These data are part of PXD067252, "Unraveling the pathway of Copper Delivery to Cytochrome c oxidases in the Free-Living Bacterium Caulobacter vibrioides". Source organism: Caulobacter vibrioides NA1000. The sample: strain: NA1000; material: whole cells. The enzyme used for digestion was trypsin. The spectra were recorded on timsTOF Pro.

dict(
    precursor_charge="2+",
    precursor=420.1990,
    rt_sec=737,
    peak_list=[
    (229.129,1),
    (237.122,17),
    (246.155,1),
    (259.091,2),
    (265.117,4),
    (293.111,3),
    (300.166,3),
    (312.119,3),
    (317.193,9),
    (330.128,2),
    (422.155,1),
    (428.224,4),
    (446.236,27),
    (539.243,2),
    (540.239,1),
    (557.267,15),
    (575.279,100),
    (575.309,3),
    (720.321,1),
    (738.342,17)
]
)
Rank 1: TYEEAAR 99%
Elemental formula: C35H54N10O14
Monoisotopic mass: 838.3821 Da
Share of listed intensity explained: 97%
Cleavages seen: 5 of 6
Protein match: Small ribosomal subunit protein uS4 (rpsD, B8H053)
Residues: 73-79
Organism: Caulobacter vibrioides
Observed mass: 838.383 Da
Marked peaks:
- 229.129: y2-NH3
- 237.122: a2
- 246.155: y2
- 259.091: int(EE)
- 265.117: b2
- 293.111: int(YE)
- 300.166: y3-NH3
- 312.119: int(EEA-H2O)
- 317.193: y3
- 330.128: int(EEA)
- 422.155: int(YEE)
- 428.224: y4-H2O
- 446.236: y4
- 557.267: y5-H2O
- 575.279: y5
- 720.321: y6-H2O
- 738.342: y6